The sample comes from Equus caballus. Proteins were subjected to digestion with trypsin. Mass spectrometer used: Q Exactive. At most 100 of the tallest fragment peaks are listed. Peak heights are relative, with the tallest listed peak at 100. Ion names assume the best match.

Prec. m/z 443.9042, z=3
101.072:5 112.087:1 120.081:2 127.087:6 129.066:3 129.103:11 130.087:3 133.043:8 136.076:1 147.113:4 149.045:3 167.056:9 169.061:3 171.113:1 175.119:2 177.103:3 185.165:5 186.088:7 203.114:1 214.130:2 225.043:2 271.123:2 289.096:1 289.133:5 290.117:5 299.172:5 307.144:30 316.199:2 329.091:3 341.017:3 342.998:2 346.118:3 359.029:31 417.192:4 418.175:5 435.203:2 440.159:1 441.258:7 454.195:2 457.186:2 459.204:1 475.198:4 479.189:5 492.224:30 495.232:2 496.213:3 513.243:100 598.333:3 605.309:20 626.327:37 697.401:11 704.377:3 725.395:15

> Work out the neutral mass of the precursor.
(m/z − 1.00728) × 3 = 1328.691 Da.

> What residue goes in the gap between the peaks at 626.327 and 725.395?
Gap of 99.068 observed, consistent with residue mass 99.068 for valine (V).

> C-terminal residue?
Lysine, written K.

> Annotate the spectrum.
101.07 imm. Q | 112.09 imm. R-NH3 | 129.10 y1-H2O | 130.09 y1-NH3 | 133.04 imm. C(cam) | 147.11 y1 | 171.11 int. IG | 186.09 int. GQ | 214.13 b1 | 289.10 int. QC(+57.02) | 289.13 y2-H2O | 290.12 y2-NH3 | 299.17 int. IGQ | 307.14 y2 | 346.12 int. GQC(+57.02) | 417.19 y3-H2O | 418.18 y3-NH3 | 435.20 y3 | 459.20 int. IGQC(+57.02) | 475.20 y4-NH3 | 492.22 y4 | 495.23 b4-H2O | 496.21 b4-NH3 | 513.24 b4 | 598.33 a5 | 605.31 y5 | 626.33 b5 | 697.40 a6 | 704.38 y6 | 725.40 b6

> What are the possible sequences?
(+57.02)-RPSDIVIGQC(+57.02)K (fairly high)

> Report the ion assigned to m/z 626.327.
m/z 626.327 represents b5, namely the first 5 residues (RPSDI), charge 1+.

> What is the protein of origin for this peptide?
Histidine-rich glycoprotein (hrg, A0A915VF08), residues 99 to 109.

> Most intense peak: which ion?
The peak at m/z 513.243 comes from b4, that is, the first 4 residues (RPSD), charge 1+.

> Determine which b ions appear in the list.
b1, b4, b5 and b6.